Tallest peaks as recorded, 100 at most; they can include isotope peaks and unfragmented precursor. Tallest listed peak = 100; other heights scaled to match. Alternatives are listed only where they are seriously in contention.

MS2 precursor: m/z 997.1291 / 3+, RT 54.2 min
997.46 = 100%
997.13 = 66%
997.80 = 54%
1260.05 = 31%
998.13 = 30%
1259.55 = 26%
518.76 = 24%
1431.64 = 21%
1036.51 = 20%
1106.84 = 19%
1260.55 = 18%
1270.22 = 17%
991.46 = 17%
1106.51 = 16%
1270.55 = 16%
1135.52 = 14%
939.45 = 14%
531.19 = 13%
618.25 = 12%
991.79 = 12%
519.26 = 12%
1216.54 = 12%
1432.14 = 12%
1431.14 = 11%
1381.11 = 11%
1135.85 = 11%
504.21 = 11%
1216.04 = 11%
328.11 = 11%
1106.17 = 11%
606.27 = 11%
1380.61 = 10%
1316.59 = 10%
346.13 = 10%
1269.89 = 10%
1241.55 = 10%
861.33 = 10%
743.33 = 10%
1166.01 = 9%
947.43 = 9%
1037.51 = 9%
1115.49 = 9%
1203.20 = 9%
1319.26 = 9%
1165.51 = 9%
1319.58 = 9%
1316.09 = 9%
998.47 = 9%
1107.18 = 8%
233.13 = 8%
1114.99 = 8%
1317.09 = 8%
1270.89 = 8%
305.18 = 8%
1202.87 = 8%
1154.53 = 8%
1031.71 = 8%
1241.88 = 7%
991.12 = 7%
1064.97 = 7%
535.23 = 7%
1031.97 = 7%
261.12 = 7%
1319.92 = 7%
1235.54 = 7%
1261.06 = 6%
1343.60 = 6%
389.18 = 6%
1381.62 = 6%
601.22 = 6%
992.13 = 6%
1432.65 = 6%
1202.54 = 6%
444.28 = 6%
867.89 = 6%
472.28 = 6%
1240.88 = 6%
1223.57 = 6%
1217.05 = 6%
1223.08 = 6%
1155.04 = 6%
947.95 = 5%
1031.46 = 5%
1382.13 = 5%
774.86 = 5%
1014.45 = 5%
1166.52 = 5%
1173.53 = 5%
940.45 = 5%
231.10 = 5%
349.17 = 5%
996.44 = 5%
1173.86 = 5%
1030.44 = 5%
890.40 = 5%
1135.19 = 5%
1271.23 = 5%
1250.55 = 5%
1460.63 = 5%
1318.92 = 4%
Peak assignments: 305.18: y(3), 774.86: y(15)(2+), 867.89: y(17)(2+), 1114.99: y(21)(2+), 1165.51: y(22)(2+), 1216.04: y(23)(2+), 1259.55: y(24)(2+), 1316.09: y(25)(2+), 1380.61: y(26)(2+), 1431.14: y(27)(2+), 472.28: b(4), 1250.55: y(24)-H2O(2+), 1135.52: b(22)-H2O(2+), 444.28: a(4), 991.12: parent-H2O(3+), 991.46: parent-NH3(3+), 997.13: parent(3+), 991.79: parent-NH3(3+) M+1, 992.13: parent-NH3(3+) M+2, 997.46: parent(3+) M+1, 997.80: parent(3+) M+2, 998.13: parent(3+) M+3, 1115.49: y(21)(2+) M+1, 1166.01: y(22)(2+) M+1, 1166.52: y(22)(2+) M+2, 1216.54: y(23)(2+) M+1, 1217.05: y(23)(2+) M+2, 1260.05: y(24)(2+) M+1, 1260.55: y(24)(2+) M+2, 1261.06: y(24)(2+) M+3, 1316.59: y(25)(2+) M+1, 1317.09: y(25)(2+) M+2, 1381.11: y(26)(2+) M+1, 1431.64: y(27)(2+) M+1, 1432.14: y(27)(2+) M+2, 1432.65: y(27)(2+) M+3
Rank 1: KTEISTTTTYEGESRPSSGMSGFSYSAK
Confidence: high, 99%
Other possibilities: none
Modifications: none | Molecular formula: C126H197N33O49S | Calculated mass: 2988.3659 Da | Precursor mass error: -0.1 ppm | Backbone bonds with an ion: 10 of 27

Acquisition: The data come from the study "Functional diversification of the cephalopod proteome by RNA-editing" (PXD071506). The study covers Homo sapiens and Doryteuthis pealeii. Enzyme: trypsin. Instrument used: Orbitrap Exploris 480. Fragmentation used: HCD.